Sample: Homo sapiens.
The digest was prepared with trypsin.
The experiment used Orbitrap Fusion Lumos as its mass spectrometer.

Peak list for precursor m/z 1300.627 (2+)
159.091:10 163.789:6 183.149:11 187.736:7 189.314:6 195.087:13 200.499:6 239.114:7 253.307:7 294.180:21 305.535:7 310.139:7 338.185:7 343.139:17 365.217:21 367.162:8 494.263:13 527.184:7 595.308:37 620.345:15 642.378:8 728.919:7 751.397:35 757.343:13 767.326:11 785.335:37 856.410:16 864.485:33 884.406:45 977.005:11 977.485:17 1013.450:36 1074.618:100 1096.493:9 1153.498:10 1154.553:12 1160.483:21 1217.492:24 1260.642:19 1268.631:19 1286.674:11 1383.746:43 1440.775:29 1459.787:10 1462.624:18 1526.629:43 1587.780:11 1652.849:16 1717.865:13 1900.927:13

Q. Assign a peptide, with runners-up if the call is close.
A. SSWWTHVEM[Oxidation]GPPDPILGVTEAFK, 99%

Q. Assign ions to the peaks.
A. 294.180 [y2] | 365.217 [y3] | 494.263 [y4] | 595.308 [y5] | 751.397 [y7] | 864.485 [y8] | 1074.618 [y10] | 1286.674 [y12] | 1383.746 [y13] | 1440.775 [y14] | 1587.780 [y15] | 977.005 [y18++] | 785.335 [b6] | 884.406 [b7] | 1013.450 [b8] | 1160.483 [b9] | 1217.492 [b10] | 1526.629 [b13] | 1652.849 [y16-CH4SO] | 343.139 [b3-H2O] | 767.326 [b6-H2O] | 1153.498 [b10-CH4SO] | 757.343 [a6] | 856.410 [a7] | 1268.631 [parent-CH4SO++] | 239.114 [int(TH)] | 310.139 [int(PPD)] | 367.162 [int(GPPD)] | 159.091 [imm W]